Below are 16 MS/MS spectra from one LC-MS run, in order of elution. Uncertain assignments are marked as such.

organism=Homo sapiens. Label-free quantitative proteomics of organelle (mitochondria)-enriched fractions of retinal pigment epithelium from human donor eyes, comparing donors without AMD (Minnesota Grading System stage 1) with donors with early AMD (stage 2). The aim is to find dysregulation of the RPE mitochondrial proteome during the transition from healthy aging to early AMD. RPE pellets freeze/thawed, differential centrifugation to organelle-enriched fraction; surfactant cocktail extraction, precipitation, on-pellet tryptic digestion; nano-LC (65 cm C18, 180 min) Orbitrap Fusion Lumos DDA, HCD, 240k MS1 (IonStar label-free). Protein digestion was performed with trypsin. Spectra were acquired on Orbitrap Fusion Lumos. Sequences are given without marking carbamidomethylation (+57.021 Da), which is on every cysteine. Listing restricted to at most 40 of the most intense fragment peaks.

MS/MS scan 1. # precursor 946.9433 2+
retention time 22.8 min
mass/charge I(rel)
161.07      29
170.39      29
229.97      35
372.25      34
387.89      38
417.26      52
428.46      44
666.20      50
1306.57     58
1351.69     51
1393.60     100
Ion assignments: 417.26 (y3 +NRK) | 1306.57 (y11) | 1393.60 (y12 +S)
Potential peptides:
1) ALSEVSGEDSEEKDNRK, probability 0.60

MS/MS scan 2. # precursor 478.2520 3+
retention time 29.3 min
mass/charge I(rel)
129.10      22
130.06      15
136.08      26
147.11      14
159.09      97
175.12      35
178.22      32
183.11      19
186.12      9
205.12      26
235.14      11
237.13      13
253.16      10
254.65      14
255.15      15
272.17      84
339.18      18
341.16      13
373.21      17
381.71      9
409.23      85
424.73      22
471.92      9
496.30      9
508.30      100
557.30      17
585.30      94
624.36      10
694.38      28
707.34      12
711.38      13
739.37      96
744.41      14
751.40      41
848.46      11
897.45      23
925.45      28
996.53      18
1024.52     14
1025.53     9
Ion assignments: 175.12 (y1 +R) | 272.17 (y2 +P) | 409.23 (y3 +H) | 205.12 (y3^2+) | 508.30 (y4 +V) | 254.65 (y4^2+) | 694.38 (y5 +W) | 751.40 (y6 +G) | 848.46 (y7 +P) | 424.73 (y7^2+) | 585.30 (b5) | 739.37 (b7 +PG) | 925.45 (b8 +W) | 1024.52 (b9 +V) | 255.15 (y2-NH3) | 339.18 (y5-NH3^2+) | 253.16 (b2-NH3) | 557.30 (a5) | 711.38 (a7) | 897.45 (a8) | 996.53 (a9) | 237.13 (internal VH) | 341.16 (internal PGW) | 159.09 (immonium W)
Potential peptides:
1) LREGEPGWVHPR, probability 0.99

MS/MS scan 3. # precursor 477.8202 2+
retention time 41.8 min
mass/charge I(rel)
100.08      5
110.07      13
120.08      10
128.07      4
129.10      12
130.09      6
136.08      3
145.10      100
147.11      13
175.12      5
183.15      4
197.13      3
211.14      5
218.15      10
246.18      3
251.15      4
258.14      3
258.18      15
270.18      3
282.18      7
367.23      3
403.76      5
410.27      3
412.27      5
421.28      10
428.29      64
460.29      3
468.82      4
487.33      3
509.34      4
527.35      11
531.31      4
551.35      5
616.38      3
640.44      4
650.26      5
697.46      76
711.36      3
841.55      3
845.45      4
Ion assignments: 147.11 (y1 +K) | 527.35 (y5) | 841.55 (y8 +SKV) | 421.28 (y8^2+) | 428.29 (b4) | 129.10 (y1-H2O) | 130.09 (y1-NH3) | 412.27 (y8-H2O^2+) | 410.27 (b4-H2O) | 468.82 (p-H2O^2+) | 367.23 (internal VAPV)
Potential peptides:
1) LSKVAPVLK, probability 0.40
2) LSKVAPVIK, probability 0.40
The I/L forms fit the peaks equally well.

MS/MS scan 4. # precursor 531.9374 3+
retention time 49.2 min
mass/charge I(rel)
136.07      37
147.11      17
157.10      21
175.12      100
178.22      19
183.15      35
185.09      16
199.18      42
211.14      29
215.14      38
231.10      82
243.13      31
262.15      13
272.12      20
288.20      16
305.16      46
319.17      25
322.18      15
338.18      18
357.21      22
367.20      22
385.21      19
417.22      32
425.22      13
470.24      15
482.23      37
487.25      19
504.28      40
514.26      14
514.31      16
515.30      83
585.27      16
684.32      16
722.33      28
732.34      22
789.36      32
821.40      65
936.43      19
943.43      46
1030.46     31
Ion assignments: 175.12 (y1 +R) | 262.15 (y2 +S) | 319.17 (y3 +G) | 482.23 (y4 +Y) | 943.43 (y8) | 1030.46 (y9 +S) | 684.32 (y12^2+ +SLH) | 199.18 (a2) | 338.18 (internal SLH) | 425.22 (internal SLHS) | 136.07 (immonium Y)
Potential peptides:
1) LLSLHSPNSYYGSR, probability 0.99
Probable second peptide in the scan: SPISNGTFGFDGHTR, 3+, precursor 531.59. Ions: 185.09 (b2) | 385.21 (b4) | 470.24 (y4) | 585.27 (y5) | 732.34 (y6) | 789.36 (y7) | 936.43 (y8)

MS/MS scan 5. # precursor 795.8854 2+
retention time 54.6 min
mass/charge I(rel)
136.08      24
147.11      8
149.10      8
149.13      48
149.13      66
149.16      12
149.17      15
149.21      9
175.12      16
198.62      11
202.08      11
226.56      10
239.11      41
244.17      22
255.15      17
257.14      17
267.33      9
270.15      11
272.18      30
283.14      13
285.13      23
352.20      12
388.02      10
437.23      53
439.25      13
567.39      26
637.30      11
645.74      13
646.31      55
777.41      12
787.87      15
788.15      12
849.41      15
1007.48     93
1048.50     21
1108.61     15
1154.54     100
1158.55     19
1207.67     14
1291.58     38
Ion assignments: 175.12 (y1 +R) | 849.41 (y8) | 1007.48 (y10 +GT) | 1154.54 (y11 +F) | 646.31 (y12^2+ +H) | 437.23 (b3 +WIH) | 637.30 (y12-H2O^2+) | 272.18 (a2) | 202.08 (internal NS) | 257.14 (internal HF-CO) | 285.13 (internal HF)
Potential peptides:
1) WIHFGTEVTNSSGR, probability 0.90

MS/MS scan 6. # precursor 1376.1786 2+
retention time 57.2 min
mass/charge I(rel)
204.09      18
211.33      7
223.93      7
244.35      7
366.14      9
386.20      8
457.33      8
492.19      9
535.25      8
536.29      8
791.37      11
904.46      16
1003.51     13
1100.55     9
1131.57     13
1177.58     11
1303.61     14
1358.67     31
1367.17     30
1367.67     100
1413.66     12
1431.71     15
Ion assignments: 535.25 (y4) | 791.37 (y6 +QQ) | 904.46 (y7 +I) | 1003.51 (y8 +V) | 1131.57 (y9 +Q) | 1431.71 (y11 +YH) | 386.20 (y3-H2O) | 1177.58 (y19-NH3^2+) | 492.19 (b4-NH3) | 1303.61 (b11-NH3) | 1100.55 (b18-NH3^2+) | 1367.17 (p-H2O^2+) | 1367.67 (p-NH3^2+)
Potential peptides:
1) QHDQLEAQKLEYHQVIQQMEQK, probability 0.90

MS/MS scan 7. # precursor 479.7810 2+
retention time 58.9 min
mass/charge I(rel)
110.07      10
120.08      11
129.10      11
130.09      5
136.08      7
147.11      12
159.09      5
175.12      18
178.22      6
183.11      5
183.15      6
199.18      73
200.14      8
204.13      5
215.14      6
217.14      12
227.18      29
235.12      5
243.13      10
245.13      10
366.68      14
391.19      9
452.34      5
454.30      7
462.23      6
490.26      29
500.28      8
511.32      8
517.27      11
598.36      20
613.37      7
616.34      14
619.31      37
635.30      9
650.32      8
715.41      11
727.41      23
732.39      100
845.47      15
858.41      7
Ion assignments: 175.12 (y1 +R) | 391.19 (y3 +SE) | 490.26 (y4 +V) | 619.31 (y5 +E) | 732.39 (y6 +L) | 845.47 (y7 +L) | 227.18 (b2 +LL) | 199.18 (a2) | 215.14 (internal LE-CO) | 243.13 (internal LE)
Potential peptides:
1) LLLEVSER, probability 0.99

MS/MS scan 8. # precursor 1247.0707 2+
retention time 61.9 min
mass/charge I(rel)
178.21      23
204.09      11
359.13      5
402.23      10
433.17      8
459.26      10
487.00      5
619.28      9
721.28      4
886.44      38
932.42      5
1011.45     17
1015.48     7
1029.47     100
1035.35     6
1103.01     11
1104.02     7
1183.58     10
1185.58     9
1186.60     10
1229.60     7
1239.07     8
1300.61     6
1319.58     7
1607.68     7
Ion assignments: 402.23 (y4) | 459.26 (y5 +G) | 619.28 (y6 +C) | 886.44 (y9 +PGL) | 1015.48 (y10 +E) | 1185.58 (y12 +GL) | 1300.61 (y13 +D) | 1103.01 (y22^2+) | 721.28 (b6) | 1607.68 (b15)
Potential peptides:
1) CKPGYDSQGSLDGLEPGLCGPGTK, probability 0.90

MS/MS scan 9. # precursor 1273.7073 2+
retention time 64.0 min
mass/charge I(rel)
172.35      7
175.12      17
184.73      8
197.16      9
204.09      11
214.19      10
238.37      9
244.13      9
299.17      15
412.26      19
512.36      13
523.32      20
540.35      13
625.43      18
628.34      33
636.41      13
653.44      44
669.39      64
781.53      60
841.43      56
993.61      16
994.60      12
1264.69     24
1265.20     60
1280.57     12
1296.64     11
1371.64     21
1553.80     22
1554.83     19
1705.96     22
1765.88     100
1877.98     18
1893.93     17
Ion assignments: 175.12 (y1 +R) | 669.39 (y5) | 841.43 (y7 +GD) | 1553.80 (y13) | 1765.88 (y15 +PD) | 540.35 (b5) | 653.44 (b6 +L) | 781.53 (b7 +K) | 993.61 (b9 +PD) | 1705.96 (b15) | 523.32 (b5-NH3) | 636.41 (b6-NH3) | 214.19 (a2) | 512.36 (a5) | 625.43 (a6) | 1264.69 (p-H2O^2+) | 1265.20 (p-NH3^2+) | 244.13 (internal DK) | 299.17 (internal IAN) | 412.26 (internal IANL)
Potential peptides:
1) KIANLLKPDKEIVQDGDHMIIR, probability 0.90

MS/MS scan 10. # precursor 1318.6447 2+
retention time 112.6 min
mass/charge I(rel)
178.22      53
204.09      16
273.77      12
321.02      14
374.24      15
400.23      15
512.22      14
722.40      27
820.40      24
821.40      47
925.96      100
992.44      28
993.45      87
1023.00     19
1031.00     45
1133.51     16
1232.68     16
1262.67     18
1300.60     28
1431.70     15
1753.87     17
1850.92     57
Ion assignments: 400.23 (y3 +PQR) | 722.40 (y6 +PPQ) | 1431.70 (y12) | 1753.87 (y16) | 1850.92 (y17 +P) | 925.96 (y17^2+) | 820.40 (y15-NH3^2+)
Potential peptides:
1) GLTWDAAAPPGPAPWEAPEPPQPQR, probability 0.60

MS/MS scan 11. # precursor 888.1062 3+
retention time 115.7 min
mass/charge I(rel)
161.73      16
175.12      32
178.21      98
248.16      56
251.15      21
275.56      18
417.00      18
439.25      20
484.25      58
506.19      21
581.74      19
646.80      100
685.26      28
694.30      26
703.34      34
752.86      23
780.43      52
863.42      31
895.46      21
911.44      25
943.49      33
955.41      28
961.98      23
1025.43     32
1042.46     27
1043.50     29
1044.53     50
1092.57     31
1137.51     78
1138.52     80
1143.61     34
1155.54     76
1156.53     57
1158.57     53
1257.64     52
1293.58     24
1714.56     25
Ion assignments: 248.16 (y2 +TK) | 780.43 (y8) | 943.49 (y9 +Y) | 1044.53 (y10 +T) | 1158.57 (y11 +N) | 1257.64 (y12 +V) | 694.30 (b6) | 955.41 (b8 +FN) | 1042.46 (b9 +S) | 1155.54 (b10 +L) | 646.80 (b11^2+ +H) | 703.34 (b12^2+ +I) | 752.86 (b13^2+ +V) | 1025.43 (b9-NH3) | 1137.51 (b10-H2O) | 1138.52 (b10-NH3) | 251.15 (internal LH)
Potential peptides:
1) [Gln->pyro-Glu]-QVMNTHFNSLHIVNTYGAFGSITK, probability 0.90

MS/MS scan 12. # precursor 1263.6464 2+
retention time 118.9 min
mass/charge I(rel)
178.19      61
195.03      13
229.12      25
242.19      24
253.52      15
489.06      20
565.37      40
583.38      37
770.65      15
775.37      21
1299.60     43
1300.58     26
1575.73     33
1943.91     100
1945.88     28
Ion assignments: 1299.60 (y12) | 1943.91 (y18) | 229.12 (b2 +EV) | 583.38 (b5 +LKL) | 565.37 (b5-H2O) | 242.19 (internal LK)
Potential peptides:
1) EVLKLPTAVFEGPSFGYTEQSAR, probability 0.60

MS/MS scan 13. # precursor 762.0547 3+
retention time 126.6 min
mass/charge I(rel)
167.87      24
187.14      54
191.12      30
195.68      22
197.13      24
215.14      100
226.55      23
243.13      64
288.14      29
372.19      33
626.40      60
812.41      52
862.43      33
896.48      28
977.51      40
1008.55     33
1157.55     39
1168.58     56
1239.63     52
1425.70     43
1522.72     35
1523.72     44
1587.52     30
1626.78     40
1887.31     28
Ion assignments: 626.40 (y6) | 1008.55 (y10) | 1168.58 (y11 +C) | 1239.63 (y12 +A) | 1425.70 (y13 +W) | 812.41 (y15^2+ +TP) | 243.13 (b2 +EL) | 372.19 (b3-H2O) | 215.14 (a2)
Potential peptides:
1) ELFASLTPWACGSHTPLLAGR, probability 0.90

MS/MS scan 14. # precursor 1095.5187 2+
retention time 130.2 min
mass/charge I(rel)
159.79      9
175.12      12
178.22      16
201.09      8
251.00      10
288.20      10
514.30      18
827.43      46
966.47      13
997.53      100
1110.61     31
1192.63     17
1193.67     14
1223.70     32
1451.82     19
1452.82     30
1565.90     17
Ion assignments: 175.12 (y1 +R) | 827.43 (b7) | 997.53 (b9 +AV)
Potential peptides:
1) DHISRAFAVQFDSPEWER, probability 0.60
Probable second peptide in the scan: MKDSYIEVLLPLGSEPELR, 2+, precursor 1095.08. Ions: 288.20 (y2) | 514.30 (y4) | 966.47 (b8) | 1110.61 (y10) | 1192.63 (b10) | 1223.70 (y11) | 1451.82 (y13)

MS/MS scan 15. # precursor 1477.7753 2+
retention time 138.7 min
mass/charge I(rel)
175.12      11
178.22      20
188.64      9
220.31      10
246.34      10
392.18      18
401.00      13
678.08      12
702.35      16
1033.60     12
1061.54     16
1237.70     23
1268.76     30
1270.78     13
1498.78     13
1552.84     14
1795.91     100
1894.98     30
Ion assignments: 175.12 (y1 +R) | 1237.70 (y11) | 1498.78 (y14 +SSS) | 1795.91 (y17 +PAE) | 1894.98 (y18 +V) | 392.18 (b3 +DLY) | 702.35 (b6-H2O)
Potential peptides:
1) DLYVQTLQVVPAESSSPQGPLTVLQER, probability 0.90

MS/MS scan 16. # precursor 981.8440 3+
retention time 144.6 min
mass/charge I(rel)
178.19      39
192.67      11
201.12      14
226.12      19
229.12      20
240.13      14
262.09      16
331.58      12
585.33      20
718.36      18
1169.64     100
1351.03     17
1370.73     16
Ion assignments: 718.36 (y6) | 1169.64 (y10) | 585.33 (y10^2+) | 262.09 (b2 +TC) | 201.12 (internal TV) | 226.12 (internal PQ) | 229.12 (internal LD)
Potential peptides:
1) TCLQTGTVLLDLDSGSLPQIIDDVIEK, probability 0.60